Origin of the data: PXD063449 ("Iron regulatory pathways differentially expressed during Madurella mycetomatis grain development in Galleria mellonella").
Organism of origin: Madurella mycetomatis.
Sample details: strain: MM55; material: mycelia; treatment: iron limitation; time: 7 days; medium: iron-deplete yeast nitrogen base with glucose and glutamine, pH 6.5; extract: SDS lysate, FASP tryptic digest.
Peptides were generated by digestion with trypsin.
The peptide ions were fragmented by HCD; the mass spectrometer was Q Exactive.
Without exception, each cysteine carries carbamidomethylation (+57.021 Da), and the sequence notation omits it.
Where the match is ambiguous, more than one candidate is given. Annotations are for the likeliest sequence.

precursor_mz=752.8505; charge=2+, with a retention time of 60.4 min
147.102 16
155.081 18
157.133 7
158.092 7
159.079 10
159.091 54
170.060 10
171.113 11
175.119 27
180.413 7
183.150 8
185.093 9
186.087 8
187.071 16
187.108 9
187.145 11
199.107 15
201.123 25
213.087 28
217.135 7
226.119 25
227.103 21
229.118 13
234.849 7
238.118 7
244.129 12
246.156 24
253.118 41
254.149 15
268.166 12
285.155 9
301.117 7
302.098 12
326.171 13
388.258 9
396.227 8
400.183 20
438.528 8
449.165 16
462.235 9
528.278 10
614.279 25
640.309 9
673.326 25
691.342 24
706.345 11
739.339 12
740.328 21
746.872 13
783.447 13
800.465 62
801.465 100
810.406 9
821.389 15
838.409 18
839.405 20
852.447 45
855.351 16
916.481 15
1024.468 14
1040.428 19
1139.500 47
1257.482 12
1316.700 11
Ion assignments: 253.118 -> y2, 285.155 -> b3, 400.183 -> b4, 528.278 -> b5, 691.342 -> b6, 838.409 -> b7, 1024.468 -> b9, 1139.500 -> b10, 673.326 -> b6-H2O, 821.389 -> b7-NH3
Peptide: VGQDKYFGEDIFS 99%
Elemental formula: C69H97N15O23; Precursor error: -1.1 ppm; Matched intensity: 19%; Bonds covered: 8 of 12; Protein match: 6-phosphogluconate phosphatase (MMYC01_203546, A0A175WB32); Neutral mass: 1503.686 Da; Residues the ladder does not order: V1-Q3, G8-E9, F12-S13